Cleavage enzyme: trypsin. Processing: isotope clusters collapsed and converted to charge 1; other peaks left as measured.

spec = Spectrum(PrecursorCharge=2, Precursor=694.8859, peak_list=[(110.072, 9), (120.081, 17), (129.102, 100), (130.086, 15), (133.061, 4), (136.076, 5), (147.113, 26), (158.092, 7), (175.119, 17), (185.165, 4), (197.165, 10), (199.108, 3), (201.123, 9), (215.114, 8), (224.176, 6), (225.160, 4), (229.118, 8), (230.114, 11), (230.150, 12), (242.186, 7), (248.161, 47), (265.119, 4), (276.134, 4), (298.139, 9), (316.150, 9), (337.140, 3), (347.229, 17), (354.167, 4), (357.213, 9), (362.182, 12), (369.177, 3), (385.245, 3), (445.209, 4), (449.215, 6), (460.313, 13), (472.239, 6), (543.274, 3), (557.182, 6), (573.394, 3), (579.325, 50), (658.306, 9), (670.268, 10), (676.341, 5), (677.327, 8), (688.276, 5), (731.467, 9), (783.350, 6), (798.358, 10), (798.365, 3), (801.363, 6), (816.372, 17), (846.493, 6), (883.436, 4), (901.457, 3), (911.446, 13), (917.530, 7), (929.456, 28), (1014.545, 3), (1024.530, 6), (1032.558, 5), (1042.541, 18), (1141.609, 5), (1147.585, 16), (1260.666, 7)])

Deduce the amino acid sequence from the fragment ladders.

With m/z 694.8859 and charge 2+, the precursor has a neutral mass of 1387.757 Da.

y ladder as read from the C-terminus, with water plus a proton (19.018) as the base:
y1 147.113: +128.095 = K
y2 248.161: +101.048 = T
y3 347.229: +99.068 = V
y4 460.313: +113.084 = L/I
y5 573.394: +113.081 = L/I
y7 731.467: +158.073 = possibly A + S, or G + T (order not shown)
y8 846.493: +115.026 = perhaps D
y9 917.530: +71.037 = A
y10 1032.558: +115.028 = D
y11 1147.585: +115.027 = D
y12 1260.666: +113.081 = L/I
Gap from the last y ion to MH+: 128.10 = K

b series, read from the N-terminus, beginning at a proton (1.007):
b2 242.186: +241.179 = possibly K + L/I (order not shown)
b3 357.213: +115.027 = D
b4 472.239: +115.026 = D
b5 543.274: +71.035 = A
b6 658.306: +115.032 = perhaps D
b8 816.372: +158.066 = possibly A + S, or G + T (order not shown)
b9 929.456: +113.084 = L/I
b10 1042.541: +113.085 = L/I
b11 1141.609: +99.068 = V
Step from the final b ion to the whole peptide (MH+ - H2O): 229.14 = possibly K + T (order not shown)

Combined: KLDDA(115.032 Da)(158.066 Da)LLVTK. These steps give only the mass of each gap. Any L could be I.

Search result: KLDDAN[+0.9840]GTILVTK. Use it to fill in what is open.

N[+0.9840] accounts for the 115.032 gap (calc. 115.027).
GT accounts for the 158.066 gap (calc. 158.069).
Total: 1387.756 Da calculated, 1387.757 Da from the precursor.

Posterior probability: 99%
Peak annotations:
147.113  y1
248.161  y2
347.229  y3
460.313  y4
573.394  y5
731.467  y7
846.493  y8
917.530  y9
1032.558  y10
1147.585  y11
1260.666  y12
242.186  b2
357.213  b3
472.239  b4
543.274  b5
658.306  b6
816.372  b8
929.456  b9
1042.541  b10
1141.609  b11
129.102  y1-H2O
130.086  y1-NH3
230.150  y2-H2O
1014.545  y10-H2O
224.176  b2-H2O
225.160  b2-NH3
798.365  b8-H2O
911.446  b9-H2O
1024.530  b10-H2O
901.457  a9
201.123  VT internal
229.118  LD internal
385.245  GTIL internal